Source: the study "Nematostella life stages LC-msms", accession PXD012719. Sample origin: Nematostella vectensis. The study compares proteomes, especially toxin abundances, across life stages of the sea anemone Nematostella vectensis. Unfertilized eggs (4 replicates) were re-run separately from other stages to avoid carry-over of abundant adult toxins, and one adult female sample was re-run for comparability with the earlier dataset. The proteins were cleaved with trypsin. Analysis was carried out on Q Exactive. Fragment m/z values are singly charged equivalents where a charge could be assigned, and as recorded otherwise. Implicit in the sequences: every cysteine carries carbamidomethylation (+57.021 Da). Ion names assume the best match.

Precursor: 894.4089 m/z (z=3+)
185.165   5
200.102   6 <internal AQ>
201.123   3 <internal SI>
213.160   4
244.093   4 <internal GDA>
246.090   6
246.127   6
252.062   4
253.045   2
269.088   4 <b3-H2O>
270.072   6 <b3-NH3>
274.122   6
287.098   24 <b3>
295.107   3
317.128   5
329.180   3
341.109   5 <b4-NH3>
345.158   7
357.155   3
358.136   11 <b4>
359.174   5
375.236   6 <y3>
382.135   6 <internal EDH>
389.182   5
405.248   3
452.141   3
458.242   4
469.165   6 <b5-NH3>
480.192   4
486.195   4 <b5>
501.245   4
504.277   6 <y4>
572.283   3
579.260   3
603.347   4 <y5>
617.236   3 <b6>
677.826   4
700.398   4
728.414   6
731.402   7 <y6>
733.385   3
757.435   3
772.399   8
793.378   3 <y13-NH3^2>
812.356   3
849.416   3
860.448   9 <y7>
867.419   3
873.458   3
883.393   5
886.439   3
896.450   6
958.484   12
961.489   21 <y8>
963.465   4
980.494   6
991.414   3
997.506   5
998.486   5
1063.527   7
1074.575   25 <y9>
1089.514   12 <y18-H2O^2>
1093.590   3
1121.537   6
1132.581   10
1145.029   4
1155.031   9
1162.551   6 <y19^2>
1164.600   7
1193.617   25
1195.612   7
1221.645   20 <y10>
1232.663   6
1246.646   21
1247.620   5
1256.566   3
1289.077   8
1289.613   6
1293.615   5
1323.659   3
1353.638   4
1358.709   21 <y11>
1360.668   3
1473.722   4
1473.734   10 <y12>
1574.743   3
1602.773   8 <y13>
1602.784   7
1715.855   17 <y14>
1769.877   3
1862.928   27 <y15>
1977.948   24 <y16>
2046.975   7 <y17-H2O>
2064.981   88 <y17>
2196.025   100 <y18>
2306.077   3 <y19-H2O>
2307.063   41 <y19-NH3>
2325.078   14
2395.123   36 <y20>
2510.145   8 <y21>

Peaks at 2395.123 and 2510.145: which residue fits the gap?
The distance between the peaks is 115.022, which fits the residue mass of aspartate (D), 115.027.

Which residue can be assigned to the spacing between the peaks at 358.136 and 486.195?
Observed 128.059, residue mass 128.059, matched to glutamine (Q).

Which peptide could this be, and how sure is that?
NGDAQMSDFIEDHFLTEQVESIR
Chance of being right: 99%

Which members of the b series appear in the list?
b3, b4, b5 and b6.

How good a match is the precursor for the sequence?
The calculated m/z is 894.4098, so the error is -1.0 ppm.

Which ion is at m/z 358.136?
m/z 358.136 corresponds to b4, i.e. the first 4 residues (NGDA), charge 1+.

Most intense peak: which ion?
m/z 2196.025 is y18: the last 18 residues (MSDFIEDHFLTEQVESIR), charge 1+.